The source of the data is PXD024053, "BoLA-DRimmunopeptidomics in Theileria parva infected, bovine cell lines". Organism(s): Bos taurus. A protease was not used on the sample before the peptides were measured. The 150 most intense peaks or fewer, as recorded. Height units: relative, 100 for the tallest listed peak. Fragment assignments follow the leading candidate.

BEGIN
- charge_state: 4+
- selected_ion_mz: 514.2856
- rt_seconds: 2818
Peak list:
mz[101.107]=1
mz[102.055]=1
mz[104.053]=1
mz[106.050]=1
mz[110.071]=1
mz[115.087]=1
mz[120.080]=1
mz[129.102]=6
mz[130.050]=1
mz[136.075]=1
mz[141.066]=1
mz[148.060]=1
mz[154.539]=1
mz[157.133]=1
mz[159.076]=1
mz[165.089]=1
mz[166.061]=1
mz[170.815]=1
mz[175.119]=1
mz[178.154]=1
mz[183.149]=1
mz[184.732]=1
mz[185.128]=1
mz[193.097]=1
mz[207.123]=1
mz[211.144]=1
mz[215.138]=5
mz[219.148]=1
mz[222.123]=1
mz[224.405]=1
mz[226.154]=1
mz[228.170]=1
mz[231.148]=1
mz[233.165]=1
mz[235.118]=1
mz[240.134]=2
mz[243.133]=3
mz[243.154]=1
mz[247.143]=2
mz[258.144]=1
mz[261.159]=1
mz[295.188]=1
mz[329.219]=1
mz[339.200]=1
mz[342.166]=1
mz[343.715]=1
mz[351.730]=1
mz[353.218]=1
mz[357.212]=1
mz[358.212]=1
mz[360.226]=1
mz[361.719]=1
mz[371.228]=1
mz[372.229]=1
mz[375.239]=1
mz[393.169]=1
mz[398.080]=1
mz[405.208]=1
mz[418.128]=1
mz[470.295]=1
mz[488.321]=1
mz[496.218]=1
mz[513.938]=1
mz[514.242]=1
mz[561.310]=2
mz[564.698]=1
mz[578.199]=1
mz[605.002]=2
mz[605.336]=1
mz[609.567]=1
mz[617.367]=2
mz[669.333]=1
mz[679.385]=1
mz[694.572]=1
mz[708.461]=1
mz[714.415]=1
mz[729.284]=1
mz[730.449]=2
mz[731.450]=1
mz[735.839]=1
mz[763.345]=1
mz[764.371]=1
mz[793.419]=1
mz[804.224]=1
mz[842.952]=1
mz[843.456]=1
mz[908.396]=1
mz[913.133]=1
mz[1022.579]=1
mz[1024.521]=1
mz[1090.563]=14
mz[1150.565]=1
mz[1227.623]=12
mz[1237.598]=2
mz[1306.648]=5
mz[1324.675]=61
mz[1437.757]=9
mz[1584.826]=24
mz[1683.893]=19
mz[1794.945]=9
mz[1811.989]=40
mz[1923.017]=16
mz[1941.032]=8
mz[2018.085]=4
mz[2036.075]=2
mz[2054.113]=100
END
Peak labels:
175.119	y1
405.208	y3
561.310	y4
1090.563	y9
1227.623	y10
1324.675	y11
1437.757	y12
1584.826	y13
1683.893	y14
1811.989	y15
1941.032	y16
243.133	b2
371.228	b3
470.295	b4
617.367	b5
730.449	b6
1923.017	y16-H2O
353.218	b3-H2O
357.212	b6-NH3^2
215.138	a2
2054.113	p
183.149	internal IP-CO
207.123	internal PH-CO
211.144	internal IP
219.148	internal VF-CO
228.170	internal KV
233.165	internal FI-CO
235.118	internal PH
240.134	internal EK-H2O
247.143	internal VF
258.144	internal EK
261.159	internal FI
358.212	internal FIP
360.226	internal VFI
375.239	internal KVF
488.321	internal KVFI
101.107	K immonium
102.055	E immonium
104.053	M immonium
110.071	H immonium
120.080	F immonium
372.229	b3+i
731.450	b6+i
First choice: LEKVFIPHGLIMDRTER (confidence 99%)
Mods: none | Elemental formula: C92H152N26O25S | Monoisotopic mass: 2053.1143 Da | Precursor mass error: -0.5 ppm | Matched intensity: 87% | Neutral mass: 2053.113 Da